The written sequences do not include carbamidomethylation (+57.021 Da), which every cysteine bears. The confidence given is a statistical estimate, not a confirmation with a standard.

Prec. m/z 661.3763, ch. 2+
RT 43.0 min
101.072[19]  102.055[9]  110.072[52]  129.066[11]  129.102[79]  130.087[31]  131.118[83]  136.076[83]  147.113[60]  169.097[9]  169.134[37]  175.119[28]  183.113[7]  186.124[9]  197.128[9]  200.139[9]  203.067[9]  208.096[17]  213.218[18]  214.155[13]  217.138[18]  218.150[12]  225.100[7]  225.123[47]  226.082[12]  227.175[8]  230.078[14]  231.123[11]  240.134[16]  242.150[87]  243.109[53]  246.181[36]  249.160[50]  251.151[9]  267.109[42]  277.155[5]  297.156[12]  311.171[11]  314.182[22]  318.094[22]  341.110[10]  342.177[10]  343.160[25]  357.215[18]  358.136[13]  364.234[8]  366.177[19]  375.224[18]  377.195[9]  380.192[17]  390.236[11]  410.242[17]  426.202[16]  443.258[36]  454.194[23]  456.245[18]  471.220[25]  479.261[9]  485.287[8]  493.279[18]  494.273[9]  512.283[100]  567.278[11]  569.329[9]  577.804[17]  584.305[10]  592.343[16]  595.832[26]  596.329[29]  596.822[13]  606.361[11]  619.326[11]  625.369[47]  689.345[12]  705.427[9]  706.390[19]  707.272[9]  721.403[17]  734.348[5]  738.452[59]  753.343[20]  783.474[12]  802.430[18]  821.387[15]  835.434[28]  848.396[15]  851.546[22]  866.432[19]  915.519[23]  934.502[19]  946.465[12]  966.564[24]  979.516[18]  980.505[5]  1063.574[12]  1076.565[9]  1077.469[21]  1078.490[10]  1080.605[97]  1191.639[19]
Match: IQNDILIHEVK, 0.99
Mods: none
Monoisotopic mass: 1320.7402 Da
Share of listed intensity explained: 48%
Backbone bonds with an ion: 9 of 10
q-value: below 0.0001
Protein: Galectin (DPMN_087444, A0A9D4KST6)
Species: Dreissena polymorpha
Order not shown by the fragments: I1-Q2
Marked peaks: 101.07 imm(Q), 102.06 imm(E), 110.07 imm(H), 129.10 y1-18, 130.09 y1-17, 147.11 y1, 214.16 a2, 225.12 b2-17, 242.15 b2, 246.18 y2, 343.16 int NDI, 357.22 y3-18, 358.14 int QND, 364.23 int LIH, 366.18 int HEV, 375.22 y3, 380.19 int IHE, 454.19 b4-17, 456.25 int NDIL, 471.22 b4, 479.26 int IHEV, 493.28 int LIHE, 494.27 y4-18, 512.28 y4, 567.28 b5-17, 584.31 b5, 595.83 y10-18^2, 596.33 y10-17^2, 625.37 y5, 738.45 y6, 966.56 y8, 1063.57 y9-17, 1076.57 b9, 1080.61 y9, 1191.64 y10-17

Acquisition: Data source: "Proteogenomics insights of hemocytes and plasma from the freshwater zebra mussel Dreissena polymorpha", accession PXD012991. Sampled organism(s): Dreissena polymorpha. Protein cleavage by trypsin. Acquired on Q Exactive.